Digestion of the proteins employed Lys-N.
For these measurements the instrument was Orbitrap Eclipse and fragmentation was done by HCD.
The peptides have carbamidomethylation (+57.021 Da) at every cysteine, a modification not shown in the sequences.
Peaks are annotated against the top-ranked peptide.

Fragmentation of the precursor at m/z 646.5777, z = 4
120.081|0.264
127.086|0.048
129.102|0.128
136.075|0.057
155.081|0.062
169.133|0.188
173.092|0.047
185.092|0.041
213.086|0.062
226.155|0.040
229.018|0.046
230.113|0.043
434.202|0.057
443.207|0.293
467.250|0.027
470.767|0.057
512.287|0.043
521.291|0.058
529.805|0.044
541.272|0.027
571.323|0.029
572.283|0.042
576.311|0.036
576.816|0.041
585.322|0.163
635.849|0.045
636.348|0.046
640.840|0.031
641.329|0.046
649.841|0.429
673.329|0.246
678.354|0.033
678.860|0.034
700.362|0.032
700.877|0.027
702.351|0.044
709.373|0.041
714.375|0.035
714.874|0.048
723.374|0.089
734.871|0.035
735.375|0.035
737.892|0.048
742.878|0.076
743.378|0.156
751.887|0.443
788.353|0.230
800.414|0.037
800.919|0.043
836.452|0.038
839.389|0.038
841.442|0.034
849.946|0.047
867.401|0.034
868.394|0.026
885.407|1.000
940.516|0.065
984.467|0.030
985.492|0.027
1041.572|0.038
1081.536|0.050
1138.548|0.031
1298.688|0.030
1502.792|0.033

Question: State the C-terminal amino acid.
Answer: Y, tyrosine.

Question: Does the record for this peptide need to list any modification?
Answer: No, none.

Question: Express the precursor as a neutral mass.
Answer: Neutral mass = 4 × (m/z − 1.00728) = 2582.282 Da.

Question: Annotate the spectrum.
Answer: y4 (572.283) | y5 (673.329) | y6 (788.353) | y7 (885.407) | y7²⁺ (443.207) | y8 (984.467) | y9 (1081.536) | y9²⁺ (541.272) | y10 (1138.548) | b9²⁺ (470.767) | b10 (1041.572) | b10²⁺ (521.291) | b11²⁺ (585.322) | b12 (1298.688) | b12²⁺ (649.841) | b13²⁺ (723.374) | b14²⁺ (751.887) | b15²⁺ (800.414) | b16²⁺ (849.946) | y7-H2O (867.401) | y7-H2O²⁺ (434.202) | b10-H2O²⁺ (512.287) | b11-H2O²⁺ (576.311) | b12-H2O²⁺ (640.840) | b12-NH3²⁺ (641.329) | b13-H2O²⁺ (714.375) | b14-H2O²⁺ (742.878) | b14-NH3²⁺ (743.378) | b16-NH3²⁺ (841.442) | int. GP-CO (127.086) | int. GP (155.081) | int. TA (173.092) | int. PD-CO (185.092) | int. PD (213.086) | int. TQ (230.113) | immonium F (120.081) | immonium Y (136.075) | b11-H2O²⁺ isotope (576.816) | b13-H2O²⁺ isotope (714.874) | b15²⁺ isotope (800.919)

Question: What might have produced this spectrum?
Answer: {"KANSVRNAVTQEFGPVPDTARYY": "99%"}

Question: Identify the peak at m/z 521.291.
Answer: At m/z 521.291: b10²⁺, corresponding to the first 10 residues (KANSVRNAVT), charge 2+.